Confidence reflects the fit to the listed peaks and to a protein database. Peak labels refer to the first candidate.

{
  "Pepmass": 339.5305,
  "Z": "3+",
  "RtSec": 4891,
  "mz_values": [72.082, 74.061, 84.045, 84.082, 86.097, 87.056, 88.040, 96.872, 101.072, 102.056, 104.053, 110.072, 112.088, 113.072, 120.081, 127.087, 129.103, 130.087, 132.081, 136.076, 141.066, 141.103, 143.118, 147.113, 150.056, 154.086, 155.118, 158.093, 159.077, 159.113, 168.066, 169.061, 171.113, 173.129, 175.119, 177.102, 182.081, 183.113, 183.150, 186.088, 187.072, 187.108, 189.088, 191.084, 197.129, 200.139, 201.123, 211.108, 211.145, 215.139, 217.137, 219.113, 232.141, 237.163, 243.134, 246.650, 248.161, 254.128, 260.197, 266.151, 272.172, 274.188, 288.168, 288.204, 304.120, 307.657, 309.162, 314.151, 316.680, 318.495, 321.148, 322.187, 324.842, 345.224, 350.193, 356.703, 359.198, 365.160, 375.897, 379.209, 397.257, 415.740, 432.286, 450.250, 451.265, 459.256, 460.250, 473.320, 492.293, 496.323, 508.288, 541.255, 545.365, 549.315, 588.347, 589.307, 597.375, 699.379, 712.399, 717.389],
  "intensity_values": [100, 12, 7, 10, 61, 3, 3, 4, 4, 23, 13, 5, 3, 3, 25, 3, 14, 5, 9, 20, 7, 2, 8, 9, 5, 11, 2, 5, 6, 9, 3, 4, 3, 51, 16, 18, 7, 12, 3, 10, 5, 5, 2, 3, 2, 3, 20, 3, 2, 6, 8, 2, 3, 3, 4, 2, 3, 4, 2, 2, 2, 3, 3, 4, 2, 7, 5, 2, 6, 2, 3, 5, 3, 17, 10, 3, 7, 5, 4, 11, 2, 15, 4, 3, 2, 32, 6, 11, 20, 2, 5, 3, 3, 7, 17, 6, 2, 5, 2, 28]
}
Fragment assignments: 147.113 (y1+ +K); 74.061 (y1++); 473.320 (y4+ +GLR); 237.163 (y4++); 588.347 (y5+ +N[Deamidated]); 717.389 (y6+ +E); 359.198 (y6++); 415.740 (y7++ +L); 459.256 (y8++ +S); 187.108 (b2+ +VS); 129.103 (y1-H2O+); 130.087 (y1-NH3+); 200.139 (y3-NH3++); 699.379 (y6-H2O+); 350.193 (y6-H2O++); 450.250 (y8-H2O++); 159.113 (a2+); 72.082 (imm. V); 84.045 (imm. E-H2O); 84.082 (imm. K-NH3); 86.097 (imm. L/I); 102.056 (imm. E); 112.088 (imm. R-NH3)
Possible sequences:
* VSLEN[Deamidated]GLRK - 0.99
Molecular formula: C43H77N13O15 | Monoisotopic mass: 1015.5662 Da | Mass error: +3.4 ppm | Bonds covered: 6 of 8 | Neutral mass: 1015.570 Da | Order not fixed by the main ion series: G6-R8

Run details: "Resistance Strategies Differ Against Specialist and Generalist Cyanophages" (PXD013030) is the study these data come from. Conditions of this sample: organism: Synechococcus; treatment: cyanophage infection. The sample was digested using trypsin. Instrument used: Q Exactive. Fragmentation used: HCD.